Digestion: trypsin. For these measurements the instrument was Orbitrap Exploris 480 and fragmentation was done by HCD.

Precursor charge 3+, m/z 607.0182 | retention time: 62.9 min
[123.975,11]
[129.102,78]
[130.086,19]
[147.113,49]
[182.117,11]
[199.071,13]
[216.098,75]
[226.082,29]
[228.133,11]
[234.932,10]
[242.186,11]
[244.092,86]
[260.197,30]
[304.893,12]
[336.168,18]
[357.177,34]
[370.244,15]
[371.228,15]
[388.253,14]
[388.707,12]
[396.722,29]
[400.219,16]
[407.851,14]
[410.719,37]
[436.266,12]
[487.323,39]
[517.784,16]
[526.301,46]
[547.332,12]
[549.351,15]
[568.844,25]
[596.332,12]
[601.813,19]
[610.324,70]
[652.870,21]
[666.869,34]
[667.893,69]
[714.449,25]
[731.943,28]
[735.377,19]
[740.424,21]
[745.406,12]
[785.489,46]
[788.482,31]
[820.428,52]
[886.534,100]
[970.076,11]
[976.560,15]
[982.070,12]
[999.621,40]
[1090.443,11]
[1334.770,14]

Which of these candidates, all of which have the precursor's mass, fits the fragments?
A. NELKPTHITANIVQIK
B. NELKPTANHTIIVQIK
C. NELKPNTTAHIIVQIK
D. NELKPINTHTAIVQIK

A, NELKPTHITANIVQIK. How many b and y ions match? 20 for A, 13 for B, 12 for C and 12 for D.

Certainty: confident
Fragment ions:
y1-H2O 129.102
y1-NH3 130.086
y1 147.113
a2 216.098
b2-H2O 226.082
int(NI) 228.133
y2-H2O 242.186
b2 244.092
y2 260.197
int(PTH) 336.168
b3 357.177
y3-H2O 370.244
y3-NH3 371.228
y3 388.253
int(ITAN) 400.219
b7++ 410.719
y4 487.323
b9++ 517.784
y10++ 568.844
b11-NH3++ 601.813
b11++ 610.324
b12++ 666.869
y12++ 667.893
y6 714.449
y13++ 731.943
y7 785.489
y14++ 788.482
b7 820.428
y8 886.534
y9 999.621
y12 1334.770